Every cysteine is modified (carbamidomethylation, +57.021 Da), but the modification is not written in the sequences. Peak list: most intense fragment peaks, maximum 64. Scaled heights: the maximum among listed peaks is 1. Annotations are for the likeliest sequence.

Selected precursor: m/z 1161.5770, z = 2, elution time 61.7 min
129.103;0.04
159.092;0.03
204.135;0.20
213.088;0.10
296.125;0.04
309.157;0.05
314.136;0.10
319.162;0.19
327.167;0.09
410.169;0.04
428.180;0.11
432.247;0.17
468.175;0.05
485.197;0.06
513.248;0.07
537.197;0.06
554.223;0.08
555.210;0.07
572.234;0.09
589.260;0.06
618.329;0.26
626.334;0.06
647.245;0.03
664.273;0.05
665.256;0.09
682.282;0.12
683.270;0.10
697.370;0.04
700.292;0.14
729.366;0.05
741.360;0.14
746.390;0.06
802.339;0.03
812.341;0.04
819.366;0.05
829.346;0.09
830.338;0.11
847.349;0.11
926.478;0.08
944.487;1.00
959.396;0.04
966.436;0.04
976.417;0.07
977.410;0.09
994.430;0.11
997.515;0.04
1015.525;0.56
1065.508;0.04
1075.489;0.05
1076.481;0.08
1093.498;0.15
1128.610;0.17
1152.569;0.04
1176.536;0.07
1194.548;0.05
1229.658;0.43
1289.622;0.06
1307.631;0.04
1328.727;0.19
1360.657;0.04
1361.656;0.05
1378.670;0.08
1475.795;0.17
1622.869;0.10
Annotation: 204.135 y2 +GK, 319.162 y3 +D, 432.247 y4 +L, 618.329 y5 +W, 746.390 y6 +Q, 944.487 y8 +PT, 1015.525 y9 +A, 1128.610 y10 +L, 1229.658 y11 +T, 1328.727 y12 +V, 1475.795 y13 +F, 1622.869 y14 +F, 213.088 b2 +PD, 314.136 b3 +T, 428.180 b4 +N, 485.197 b5 +G, 572.234 b6 +S, 700.292 b7 +Q, 994.430 b9 +FF, 1093.498 b10 +V, 1194.548 b11 +T, 1307.631 b12 +L, 1378.670 b13 +A, 129.103 y1-H2O, 729.366 y6-NH3, 926.478 y8-H2O, 997.515 y9-H2O, 296.125 b3-H2O, 410.169 b4-H2O, 468.175 b5-NH3, 554.223 b6-H2O, 555.210 b6-NH3, 682.282 b7-H2O, 683.270 b7-NH3, 829.346 b8-H2O, 830.338 b8-NH3, 976.417 b9-H2O, 977.410 b9-NH3, 1075.489 b10-H2O, 1076.481 b10-NH3, 1176.536 b11-H2O, 1289.622 b12-H2O, 1360.657 b13-H2O, 966.436 a9, 1065.508 a10, 1152.569 prec-H2O(2+), 309.157 int PTQ-H2O, 327.167 int PTQ, 513.248 int PTQW, 626.334 int PTQWL, 741.360 int PTQWLD, 159.092 imm(W), 1361.656 b13-H2O iso1
Sequence: PDTNGSQFFVTLAPTQWLDGK 99%
Modified residues: none
Calculated monoisotopic mass: 2321.1328 Da
Error: +2.9 ppm
Protein: Peptidyl-prolyl cis-trans isomerase-like 1 (PPIL1, Q9Y3C6)

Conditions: Derived from Homo sapiens. Frag. method: HCD.